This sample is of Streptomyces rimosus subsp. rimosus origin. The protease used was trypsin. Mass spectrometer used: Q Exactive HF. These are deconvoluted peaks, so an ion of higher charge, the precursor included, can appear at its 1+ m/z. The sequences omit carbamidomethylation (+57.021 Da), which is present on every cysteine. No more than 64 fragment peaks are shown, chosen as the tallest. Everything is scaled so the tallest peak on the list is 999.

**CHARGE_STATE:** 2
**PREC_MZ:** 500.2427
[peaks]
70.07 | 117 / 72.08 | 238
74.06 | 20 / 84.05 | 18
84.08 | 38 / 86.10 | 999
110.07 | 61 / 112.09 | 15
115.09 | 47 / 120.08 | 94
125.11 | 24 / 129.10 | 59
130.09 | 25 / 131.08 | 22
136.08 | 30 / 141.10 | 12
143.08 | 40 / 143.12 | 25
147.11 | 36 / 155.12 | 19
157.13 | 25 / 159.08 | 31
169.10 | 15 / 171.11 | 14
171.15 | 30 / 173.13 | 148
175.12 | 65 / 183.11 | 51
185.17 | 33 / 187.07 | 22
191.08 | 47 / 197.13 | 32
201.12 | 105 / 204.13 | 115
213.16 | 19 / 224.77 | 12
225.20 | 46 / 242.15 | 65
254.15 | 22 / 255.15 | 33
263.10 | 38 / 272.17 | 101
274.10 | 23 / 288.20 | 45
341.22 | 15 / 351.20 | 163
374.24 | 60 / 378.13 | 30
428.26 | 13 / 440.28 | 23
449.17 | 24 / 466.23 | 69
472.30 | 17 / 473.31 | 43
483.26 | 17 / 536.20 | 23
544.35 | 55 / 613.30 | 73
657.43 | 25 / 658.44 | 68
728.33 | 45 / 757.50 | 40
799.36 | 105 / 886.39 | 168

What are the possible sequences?
LSADFDFGK
Estimated probability: 99%

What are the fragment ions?
86.10 [immonium L/I] | 886.39 [y8] | 351.20 [y3] | 173.13 [a2] | 204.13 [y2] | 201.12 [b2] | 799.36 [y7] | 120.08 [immonium F] | 613.30 [y5] | 466.23 [y4] | 129.10 [y1-H2O] | 183.11 [b2-H2O] | 728.33 [y6] | 84.08 [immonium K-NH3] | 263.10 [int(DF)] | 147.11 [y1] | 159.08 [int(SA)] | 378.13 [int(DFD)] | 130.09 [y1-NH3] | 449.17 [int(ADFD)] | 274.10 [int(SAD)] | 254.15 [b3-H2O] | 187.07 [int(AD)] | 131.08 [int(SA-CO)]

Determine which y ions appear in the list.
y1, y2, y3, y4, y5, y6, y7 and y8.

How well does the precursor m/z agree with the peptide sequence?
Theoretical m/z 500.2427; mass error -0.1 ppm.